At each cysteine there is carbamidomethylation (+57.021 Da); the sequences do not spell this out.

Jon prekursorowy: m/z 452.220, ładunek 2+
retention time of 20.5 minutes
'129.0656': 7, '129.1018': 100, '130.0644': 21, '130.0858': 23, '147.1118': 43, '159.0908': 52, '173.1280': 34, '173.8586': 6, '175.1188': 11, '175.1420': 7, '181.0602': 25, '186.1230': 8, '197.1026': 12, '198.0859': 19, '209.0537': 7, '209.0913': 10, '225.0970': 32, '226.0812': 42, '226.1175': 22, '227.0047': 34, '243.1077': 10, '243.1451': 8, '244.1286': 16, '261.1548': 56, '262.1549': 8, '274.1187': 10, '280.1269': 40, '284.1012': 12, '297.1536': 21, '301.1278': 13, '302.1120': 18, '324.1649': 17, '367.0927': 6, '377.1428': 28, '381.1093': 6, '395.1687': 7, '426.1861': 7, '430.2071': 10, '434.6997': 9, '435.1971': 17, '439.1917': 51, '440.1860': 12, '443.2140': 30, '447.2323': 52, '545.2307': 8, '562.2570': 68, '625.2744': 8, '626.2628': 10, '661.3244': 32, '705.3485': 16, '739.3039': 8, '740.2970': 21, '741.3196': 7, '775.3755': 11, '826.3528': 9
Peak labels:
y1 +K	147.11
y2 +N	261.15
y3 +W	447.23
y4 +D	562.26
y5 +V	661.32
y6 +N	775.38
b2 +QN	243.11
y1-H2O	129.10
y1-NH3	130.09
y2-H2O	243.15
y2-NH3	244.13
y3-NH3	430.21
y4-NH3	545.23
b2-H2O	225.10
b2-NH3	226.08
b3-H2O	324.16
b4-H2O	439.19
b5-H2O	625.27
b5-NH3	626.26
b6-H2O	739.30
b6-NH3	740.30
prec-H2O²⁺	443.21
int DW-CO	274.12
int WN	301.13
int DW	302.11
W immonium	159.09
Candidate sequences:
#1 QNVDWNK [near certain, 99%]
Share of listed intensity explained: 64%
Bond coverage: 6 of 6
From protein: Histone acetyltransferase KAT6A (KAT6A, Q92794)
Residues: 95-101
Species: Homo sapiens

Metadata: The sample derives from Homo sapiens. Recorded for this sample: treatment: bait: KAT6A-TIF2 fusion. Proteolysis was carried out with trypsin. Tandem mass spectra were obtained on Orbitrap Exploris 480 by means of HCD fragmentation.